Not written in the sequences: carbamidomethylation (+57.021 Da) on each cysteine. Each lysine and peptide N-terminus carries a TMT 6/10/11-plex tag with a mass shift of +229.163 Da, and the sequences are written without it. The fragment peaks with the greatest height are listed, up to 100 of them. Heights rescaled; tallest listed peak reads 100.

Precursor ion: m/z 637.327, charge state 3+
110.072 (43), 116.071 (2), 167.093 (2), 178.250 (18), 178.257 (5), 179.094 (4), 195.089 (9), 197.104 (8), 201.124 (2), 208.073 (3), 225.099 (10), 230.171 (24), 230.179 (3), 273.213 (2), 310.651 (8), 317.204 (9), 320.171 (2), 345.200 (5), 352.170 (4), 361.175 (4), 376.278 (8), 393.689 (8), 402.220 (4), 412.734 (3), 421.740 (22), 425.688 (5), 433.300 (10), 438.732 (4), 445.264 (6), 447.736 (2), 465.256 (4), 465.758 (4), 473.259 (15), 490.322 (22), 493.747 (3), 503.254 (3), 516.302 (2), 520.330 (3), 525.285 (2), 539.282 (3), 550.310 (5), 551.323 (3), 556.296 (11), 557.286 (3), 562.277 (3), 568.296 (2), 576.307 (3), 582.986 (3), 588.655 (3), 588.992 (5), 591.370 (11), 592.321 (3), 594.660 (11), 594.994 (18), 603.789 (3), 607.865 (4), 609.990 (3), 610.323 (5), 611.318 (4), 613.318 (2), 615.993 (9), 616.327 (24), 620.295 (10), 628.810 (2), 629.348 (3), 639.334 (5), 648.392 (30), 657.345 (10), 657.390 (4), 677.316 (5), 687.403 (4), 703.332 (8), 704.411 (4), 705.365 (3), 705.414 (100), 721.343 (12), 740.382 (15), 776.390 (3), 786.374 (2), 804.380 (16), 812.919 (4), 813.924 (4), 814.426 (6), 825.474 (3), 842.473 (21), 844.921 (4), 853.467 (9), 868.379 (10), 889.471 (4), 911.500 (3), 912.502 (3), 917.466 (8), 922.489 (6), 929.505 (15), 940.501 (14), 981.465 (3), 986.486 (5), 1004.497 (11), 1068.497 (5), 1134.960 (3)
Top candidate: DGAM(ox)TM(ox)ISHGGTGGK
Estimated confidence: 0.99
Mods: oxidation on M4 and oxidation on M6
Formula: C72[13C]8H134N20[15N]2O27S2
Theoretical neutral mass: 1908.9439 Da
Bonds covered: 14 of 14
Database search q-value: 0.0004
Stretches of unproven order: none
Explained peaks: 705.414 [y6], 110.072 [imm. H], 648.392 [y5], 230.171 [tag ion], 421.740 [y7 2+], 490.322 [y3], 842.473 [y7], 804.380 [b6-CH4SO], 929.505 [y8], 473.259 [b3], 721.343 [b5], 1004.497 [b8-CH4SO], 556.296 [b4-CH4SO], 591.370 [y4], 657.345 [b5-CH4SO], 868.379 [b6], 225.099 [internal SH], 433.300 [y2], 620.295 [b4], 317.204 [a1], 195.089 [internal HG], 615.993 [precursor-CH4SO 3+], 703.332 [b5-H2O], 197.104 [internal SH-CO], 917.466 [b7-CH4SO], 376.278 [y1], 445.264 [a3], 345.200 [b1], 1068.497 [b8], 465.758 [y8 2+ iso1], 687.403 [y6-H2O], 465.256 [y8 2+], 402.220 [b2], 912.502 [y8-H2O iso1], 981.465 [b7], 911.500 [y8-H2O], 412.734 [y7-H2O 2+], 167.093 [internal HG-CO], 201.124 [internal IS]

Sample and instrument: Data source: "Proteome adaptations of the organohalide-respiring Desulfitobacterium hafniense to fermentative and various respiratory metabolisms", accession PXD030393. Origin (species): Desulfitobacterium hafniense DCB-2. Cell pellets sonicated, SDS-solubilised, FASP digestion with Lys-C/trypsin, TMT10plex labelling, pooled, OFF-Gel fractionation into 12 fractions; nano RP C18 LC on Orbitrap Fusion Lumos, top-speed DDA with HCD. enzyme=trypsin. These are HCD spectra acquired on Orbitrap Fusion Lumos.